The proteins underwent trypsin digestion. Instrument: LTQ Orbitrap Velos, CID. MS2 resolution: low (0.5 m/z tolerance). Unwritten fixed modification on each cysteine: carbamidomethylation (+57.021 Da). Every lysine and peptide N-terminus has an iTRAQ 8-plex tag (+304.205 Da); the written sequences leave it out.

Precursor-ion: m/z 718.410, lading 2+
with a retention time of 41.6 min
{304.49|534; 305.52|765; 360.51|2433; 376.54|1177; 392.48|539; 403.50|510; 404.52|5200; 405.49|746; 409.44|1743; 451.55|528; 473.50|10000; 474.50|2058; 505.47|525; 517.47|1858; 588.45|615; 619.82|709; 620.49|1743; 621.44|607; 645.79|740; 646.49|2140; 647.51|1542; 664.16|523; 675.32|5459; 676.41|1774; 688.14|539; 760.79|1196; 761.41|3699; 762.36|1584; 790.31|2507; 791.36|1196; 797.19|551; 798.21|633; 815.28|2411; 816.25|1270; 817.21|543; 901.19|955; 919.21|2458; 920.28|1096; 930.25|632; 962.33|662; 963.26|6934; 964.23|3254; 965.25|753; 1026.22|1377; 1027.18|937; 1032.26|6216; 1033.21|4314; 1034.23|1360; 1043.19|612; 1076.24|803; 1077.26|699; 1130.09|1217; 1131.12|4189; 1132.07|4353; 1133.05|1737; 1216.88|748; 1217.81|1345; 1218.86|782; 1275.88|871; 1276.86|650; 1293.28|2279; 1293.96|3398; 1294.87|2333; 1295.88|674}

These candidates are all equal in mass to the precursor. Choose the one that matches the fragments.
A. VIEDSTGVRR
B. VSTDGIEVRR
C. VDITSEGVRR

A, which is VIEDSTGVRR.

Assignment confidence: high
Ions assigned: 404.52 b1 | 405.49 b1 isotope | 517.47 b2 | 588.45 y5 | 646.49 b3 | 675.32 y6 | 676.41 y6 isotope | 761.41 b4 | 762.36 b4 isotope | 790.31 y7 | 791.36 y7 isotope | 919.21 y8 | 920.28 y8 isotope | 1032.26 y9 | 1033.21 y9 isotope